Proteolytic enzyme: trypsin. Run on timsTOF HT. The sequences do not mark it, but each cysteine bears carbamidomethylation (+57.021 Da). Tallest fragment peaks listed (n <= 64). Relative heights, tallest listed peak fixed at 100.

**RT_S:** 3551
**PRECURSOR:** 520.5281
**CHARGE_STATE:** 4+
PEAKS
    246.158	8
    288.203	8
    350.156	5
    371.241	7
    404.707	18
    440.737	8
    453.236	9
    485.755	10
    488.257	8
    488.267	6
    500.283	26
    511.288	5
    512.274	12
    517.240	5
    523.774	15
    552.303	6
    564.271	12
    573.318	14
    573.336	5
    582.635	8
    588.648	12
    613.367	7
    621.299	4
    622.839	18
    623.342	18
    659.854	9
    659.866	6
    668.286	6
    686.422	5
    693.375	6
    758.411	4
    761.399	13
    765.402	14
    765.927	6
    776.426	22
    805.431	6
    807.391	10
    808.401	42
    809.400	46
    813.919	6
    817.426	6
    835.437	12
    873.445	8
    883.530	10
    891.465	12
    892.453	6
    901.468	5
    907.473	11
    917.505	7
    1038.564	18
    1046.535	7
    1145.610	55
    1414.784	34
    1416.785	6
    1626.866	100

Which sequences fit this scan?
TLTHPN(+0.98)GLVVERPVGFDAR, probability 95%

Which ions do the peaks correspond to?
y2 246.158, y9 2+ 523.774, y10 2+ 573.318, y16 3+ 588.648, y11 2+ 622.839, y11 2+ iso1 623.342, b12 2+ 659.854, y7 761.399, y14 2+ 765.402, y15-NH3 2+ 805.431, y15 2+ 813.919, b8-H2O 817.426, b8 835.437, y16-H2O 2+ 873.445, y8 917.505, y9 1046.535, y10 1145.610, y13 1414.784, y15 1626.866

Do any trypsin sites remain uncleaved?
Zero.